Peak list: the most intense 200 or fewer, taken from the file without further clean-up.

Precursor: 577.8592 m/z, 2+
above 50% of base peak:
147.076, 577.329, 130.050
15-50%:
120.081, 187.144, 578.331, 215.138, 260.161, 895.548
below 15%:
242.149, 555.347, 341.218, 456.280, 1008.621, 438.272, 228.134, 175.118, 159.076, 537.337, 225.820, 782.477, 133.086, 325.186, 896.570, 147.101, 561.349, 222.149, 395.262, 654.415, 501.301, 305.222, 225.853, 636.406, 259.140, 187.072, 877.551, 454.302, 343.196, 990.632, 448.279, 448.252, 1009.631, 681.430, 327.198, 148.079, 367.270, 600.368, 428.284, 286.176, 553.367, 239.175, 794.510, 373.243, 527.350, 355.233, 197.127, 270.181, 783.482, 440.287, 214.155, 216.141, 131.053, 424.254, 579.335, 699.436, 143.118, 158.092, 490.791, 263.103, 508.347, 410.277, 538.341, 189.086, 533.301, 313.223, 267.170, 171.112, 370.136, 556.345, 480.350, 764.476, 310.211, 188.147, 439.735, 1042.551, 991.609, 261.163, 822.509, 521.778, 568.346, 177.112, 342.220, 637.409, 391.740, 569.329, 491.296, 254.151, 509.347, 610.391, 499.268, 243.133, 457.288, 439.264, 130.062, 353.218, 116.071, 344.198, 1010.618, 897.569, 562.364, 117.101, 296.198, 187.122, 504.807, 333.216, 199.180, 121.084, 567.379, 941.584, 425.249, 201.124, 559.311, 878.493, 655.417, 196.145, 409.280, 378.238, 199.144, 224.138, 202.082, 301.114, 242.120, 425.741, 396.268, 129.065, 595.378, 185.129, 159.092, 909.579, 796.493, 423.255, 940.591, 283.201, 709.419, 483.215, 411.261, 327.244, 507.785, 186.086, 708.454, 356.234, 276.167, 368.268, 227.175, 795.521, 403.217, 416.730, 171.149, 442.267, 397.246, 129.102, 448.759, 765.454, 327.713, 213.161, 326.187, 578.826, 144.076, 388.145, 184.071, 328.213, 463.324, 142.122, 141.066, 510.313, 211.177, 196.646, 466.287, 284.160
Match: TLAGLVVQLLQ 0.99
Calculated monoisotopic mass: 1153.7071 Da; Precursor mass error: -2.8 ppm; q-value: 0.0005; Neutral mass: 1153.704 Da; Specificity: one end was not made by the enzyme
Peak annotations: y1-H2O at 129.065, y1-NH3 at 130.050, y1-NH3 iso1 at 131.053, int GL-CO at 143.118, y1 at 147.076, y1 iso1 at 148.079, int GL at 171.112, int VV-CO at 171.149, int LA at 185.129, a2 at 187.144, a2 iso1 at 188.147, b2-H2O at 197.127, int VV at 199.144, int LL-CO at 199.180, int LV at 213.161, b2 at 215.138, b2 iso1 at 216.141, int LL at 227.175, int VQ at 228.134, y2-H2O at 242.149, y2-NH3 at 243.133, y2 at 260.161, y2 iso1 at 261.163, int GLV at 270.181, b3 at 286.176, b4-H2O at 325.186, b4-H2O iso1 at 326.187, int VVQ at 327.198, int VQL at 341.218, int VQL iso1 at 342.220, b4 at 343.196, b4 iso1 at 344.198, y3-H2O at 355.233, y3-H2O iso1 at 356.234, y3 at 373.243, a5 at 428.284, b5-H2O at 438.272, int LVVQ at 440.287, int VQLL at 454.302, b5 at 456.280, b5 iso1 at 457.288, y4 at 501.301, a6 at 527.350, b6-H2O at 537.337, b6-H2O iso1 at 538.341, b6 at 555.347, b6 iso1 at 556.345, y5 at 600.368, b7-H2O at 636.406, b7-H2O iso1 at 637.409, b7 at 654.415, b7 iso1 at 655.417, y6 at 699.436, b8-NH3 at 765.454, b8 at 782.477, b8 iso1 at 783.482, b9-H2O at 877.551, b10-H2O at 990.632, b10-NH3 at 991.609

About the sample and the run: Origin (species): Homo sapiens. Conditions of this sample: strain: Expi293F; material: purified recombinant PBAF complex bound to acetylated nucleosome; treatment: DSS cross-linking with ADP-BeF3. The peptides come from proteins digested with trypsin. These are HCD spectra acquired on Q Exactive.